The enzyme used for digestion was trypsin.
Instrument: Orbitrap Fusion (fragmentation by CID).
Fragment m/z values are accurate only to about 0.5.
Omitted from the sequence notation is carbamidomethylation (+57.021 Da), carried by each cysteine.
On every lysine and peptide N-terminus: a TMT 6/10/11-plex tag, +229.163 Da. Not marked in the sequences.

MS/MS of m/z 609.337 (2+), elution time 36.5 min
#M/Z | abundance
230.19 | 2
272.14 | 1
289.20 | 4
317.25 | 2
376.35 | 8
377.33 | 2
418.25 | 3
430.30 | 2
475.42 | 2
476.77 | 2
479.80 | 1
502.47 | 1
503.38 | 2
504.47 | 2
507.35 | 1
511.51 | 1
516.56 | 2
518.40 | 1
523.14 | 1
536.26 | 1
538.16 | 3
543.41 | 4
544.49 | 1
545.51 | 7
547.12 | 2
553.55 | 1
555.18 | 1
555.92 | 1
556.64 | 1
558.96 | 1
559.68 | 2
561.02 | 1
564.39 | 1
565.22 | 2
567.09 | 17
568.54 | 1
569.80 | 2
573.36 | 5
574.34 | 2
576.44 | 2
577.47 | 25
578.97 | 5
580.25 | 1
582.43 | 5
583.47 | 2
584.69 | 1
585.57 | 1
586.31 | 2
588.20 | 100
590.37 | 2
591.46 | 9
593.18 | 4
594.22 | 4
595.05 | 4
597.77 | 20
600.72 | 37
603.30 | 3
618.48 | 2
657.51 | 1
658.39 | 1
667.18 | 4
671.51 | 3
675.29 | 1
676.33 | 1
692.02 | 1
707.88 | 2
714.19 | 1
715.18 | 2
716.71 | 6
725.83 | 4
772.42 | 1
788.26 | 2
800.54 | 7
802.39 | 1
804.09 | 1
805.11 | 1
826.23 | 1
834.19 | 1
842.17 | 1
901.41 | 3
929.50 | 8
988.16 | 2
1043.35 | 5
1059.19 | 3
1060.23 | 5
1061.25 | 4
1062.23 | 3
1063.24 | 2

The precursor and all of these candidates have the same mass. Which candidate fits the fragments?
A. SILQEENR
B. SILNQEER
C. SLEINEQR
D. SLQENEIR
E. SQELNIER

The answer is SILQEENR, option A. For the b and y ions, the match counts are 13 for A, 9 for B, 6 for C, 5 for D and 4 for E.

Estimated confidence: 0.99
Interpreted peaks:
mz,ion
317.25,b1+
418.25,y3+
430.30,b2+
543.41,b3+
544.49,b3+ M+1
600.72,precursor-H2O++
671.51,b4+
800.54,b5+
901.41,y7+
929.50,b6+